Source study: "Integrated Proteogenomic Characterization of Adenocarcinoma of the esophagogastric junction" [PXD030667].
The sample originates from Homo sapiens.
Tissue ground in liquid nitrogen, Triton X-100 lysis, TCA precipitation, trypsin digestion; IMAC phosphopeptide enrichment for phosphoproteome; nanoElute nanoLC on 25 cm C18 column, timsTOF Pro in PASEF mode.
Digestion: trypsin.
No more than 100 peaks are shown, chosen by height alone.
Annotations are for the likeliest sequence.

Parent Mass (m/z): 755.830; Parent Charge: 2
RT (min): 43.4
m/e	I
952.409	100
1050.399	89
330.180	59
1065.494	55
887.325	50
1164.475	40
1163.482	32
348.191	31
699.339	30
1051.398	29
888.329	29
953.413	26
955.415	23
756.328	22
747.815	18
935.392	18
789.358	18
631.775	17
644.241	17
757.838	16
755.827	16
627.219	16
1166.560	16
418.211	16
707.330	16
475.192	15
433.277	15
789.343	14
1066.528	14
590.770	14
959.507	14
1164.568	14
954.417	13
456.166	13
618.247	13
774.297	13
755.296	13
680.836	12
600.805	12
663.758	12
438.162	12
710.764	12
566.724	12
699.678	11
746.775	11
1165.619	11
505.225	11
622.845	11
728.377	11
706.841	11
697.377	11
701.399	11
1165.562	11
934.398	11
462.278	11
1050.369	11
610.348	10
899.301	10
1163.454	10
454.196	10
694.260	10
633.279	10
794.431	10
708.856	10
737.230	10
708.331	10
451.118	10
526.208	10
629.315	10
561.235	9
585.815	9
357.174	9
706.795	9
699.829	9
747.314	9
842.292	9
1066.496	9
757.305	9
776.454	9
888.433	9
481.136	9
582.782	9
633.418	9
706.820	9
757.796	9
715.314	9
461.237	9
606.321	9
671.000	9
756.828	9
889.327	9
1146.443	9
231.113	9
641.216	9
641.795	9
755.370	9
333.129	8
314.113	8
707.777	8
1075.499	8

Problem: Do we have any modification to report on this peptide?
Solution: Yes, phosphorylation on S11.

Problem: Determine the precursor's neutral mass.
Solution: Take the m/z, subtract 1.00728, multiply what remains by 2, and you get 1509.645 Da.

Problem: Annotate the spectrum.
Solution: 314.113 -> y2+; 644.241 -> y5+; 887.325 -> y7+; 1050.399 -> y8+; 1163.482 -> y9+; 631.775 -> y10++; 348.191 -> b3+; 418.211 -> y4-H3PO4+; 627.219 -> y5-NH3+; 789.358 -> y7-H3PO4+; 952.409 -> y8-H3PO4+; 1065.494 -> y9-H3PO4+; 1146.443 -> y9-NH3+; 1164.568 -> y10-H3PO4+; 582.782 -> y10-H3PO4++; 231.113 -> b2-H2O+; 330.180 -> b3-H2O+; 606.321 -> b5-H2O+; 706.841 -> precursor-H3PO4++; 747.314 -> precursor-NH3++; 888.329 -> y7+ M+1; 889.327 -> y7+ M+2; 953.413 -> y8-H3PO4+ M+1; 954.417 -> y8-H3PO4+ M+2; 1051.398 -> y8+ M+1; 1066.496 -> y9-H3PO4+ M+1; 1164.475 -> y9+ M+1; 1165.562 -> y10-H3PO4+ M+1

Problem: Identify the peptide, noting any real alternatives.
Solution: FTVIYNEQMAS[+79.9663]K (prob. 0.99)

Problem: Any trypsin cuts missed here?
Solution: Zero.

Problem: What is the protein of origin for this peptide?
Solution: Thiol S-methyltransferase TMT1A (TMT1A, Q9H8H3), residues 43 to 54.

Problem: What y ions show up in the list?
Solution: y2, y5, y7, y8, y9 and y10.